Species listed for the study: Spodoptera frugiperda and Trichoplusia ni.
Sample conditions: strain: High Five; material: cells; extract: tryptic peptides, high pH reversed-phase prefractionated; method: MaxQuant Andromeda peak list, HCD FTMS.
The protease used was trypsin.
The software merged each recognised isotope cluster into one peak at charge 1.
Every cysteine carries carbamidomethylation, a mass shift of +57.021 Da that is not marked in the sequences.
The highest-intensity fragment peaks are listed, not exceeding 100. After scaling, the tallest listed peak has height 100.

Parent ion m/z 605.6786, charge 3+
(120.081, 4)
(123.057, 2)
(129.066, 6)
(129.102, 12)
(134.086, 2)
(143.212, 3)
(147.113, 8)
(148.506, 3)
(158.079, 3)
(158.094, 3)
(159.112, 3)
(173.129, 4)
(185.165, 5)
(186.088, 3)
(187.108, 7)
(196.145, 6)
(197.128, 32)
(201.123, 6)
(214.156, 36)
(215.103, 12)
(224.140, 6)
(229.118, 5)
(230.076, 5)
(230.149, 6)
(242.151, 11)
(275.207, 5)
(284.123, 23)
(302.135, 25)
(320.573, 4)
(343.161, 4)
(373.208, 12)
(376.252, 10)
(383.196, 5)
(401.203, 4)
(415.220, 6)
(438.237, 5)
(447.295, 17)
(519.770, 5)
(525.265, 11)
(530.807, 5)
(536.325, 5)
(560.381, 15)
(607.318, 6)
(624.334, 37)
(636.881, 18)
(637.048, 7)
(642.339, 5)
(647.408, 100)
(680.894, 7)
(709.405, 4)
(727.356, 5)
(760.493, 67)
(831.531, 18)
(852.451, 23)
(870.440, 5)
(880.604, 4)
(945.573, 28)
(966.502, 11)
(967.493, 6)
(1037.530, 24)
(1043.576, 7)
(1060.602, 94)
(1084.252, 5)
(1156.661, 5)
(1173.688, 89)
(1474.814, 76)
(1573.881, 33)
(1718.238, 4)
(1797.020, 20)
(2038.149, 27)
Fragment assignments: 129.102 [y1-H2O+]; 147.113 [y1+]; 158.094 [int NA-CO]; 159.112 [int SV-CO]; 173.129 [int IS-CO]; 186.088 [int NA]; 187.108 [int SV]; 201.123 [int IS]; 214.156 [a2+]; 215.103 [int VD]; 224.140 [b2-H2O+]; 229.118 [int ID]; 230.076 [int DN]; 230.149 [int TK]; 242.151 [b2+]; 275.207 [y2+]; 284.123 [int VDS-H2O]; 302.135 [int VDS]; 343.161 [int IDN]; 373.208 [int SIAT]; 376.252 [y3+]; 401.203 [int VDSV]; 415.220 [int IVDS]; 438.237 [b4-H2O+]; 447.295 [y4+]; 525.265 [b5-H2O+]; 530.807 [y10++]; 560.381 [y5+]; 624.334 [b6-H2O+]; 636.881 [y12++]; 642.339 [b6+]; 647.408 [y6+]; 760.493 [y7+]; 831.531 [y8+]; 852.451 [b8-H2O+]; 945.573 [y9+]; 966.502 [b9-H2O+]; 1037.530 [b10-H2O+]; 1043.576 [y10-NH3+]; 1060.602 [y10+]; 1156.661 [y11-NH3+]; 1173.688 [y11+]; 1474.814 [y14+]; 1573.881 [y15+]
First choice: QIVDSVIDNAISIATKK
Assignment confidence: 99%
Other candidates: none in contention
Mods: none; Formula: C79H139N21O27; Precursor error: -0.5 ppm; Backbone bonds with an ion: 14 of 16; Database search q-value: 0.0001; Neutral mass: 1814.014 Da; Order not fixed by the main ion series: Q1-I2, D4-S5